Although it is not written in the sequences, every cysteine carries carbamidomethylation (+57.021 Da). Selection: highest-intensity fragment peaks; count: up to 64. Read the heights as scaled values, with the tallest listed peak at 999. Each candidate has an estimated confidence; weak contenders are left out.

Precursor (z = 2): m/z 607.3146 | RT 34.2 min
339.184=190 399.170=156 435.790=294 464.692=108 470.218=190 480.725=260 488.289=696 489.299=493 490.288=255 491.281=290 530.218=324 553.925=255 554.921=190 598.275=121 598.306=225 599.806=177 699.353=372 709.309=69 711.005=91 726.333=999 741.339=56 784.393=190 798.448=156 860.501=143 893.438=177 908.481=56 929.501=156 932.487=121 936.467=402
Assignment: HFMNPVPLMK [very strong]
Theoretical neutral mass: 1212.6148 Da
Explained intensity: 43%
Bond coverage: 5 of 9
Source protein: 3-hydroxybutyryl-CoA dehydrogenase (CCNA_00752, A0A0H3C7Q1)
Protein positions: 141-150
Measured neutral mass: 1212.615 Da
Specificity: one end was not made by the enzyme
Residues whose order the peaks leave open: H1-F2, P5-V6, P7-L8, M9-K10
Ion assignments:
488.29: y(4)
798.45: y(7)
929.50: y(8)
530.22: b(4)
726.33: b(6)
936.47: b(8)
709.31: b(6)-NH3
908.48: a(8)
598.31: p-H2O^2+

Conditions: The biological material was derived from Caulobacter vibrioides NA1000. Experimental condition: strain: NA1000; medium: PYE. Cleaved with trypsin. Mass spectrometer: timsTOF Pro.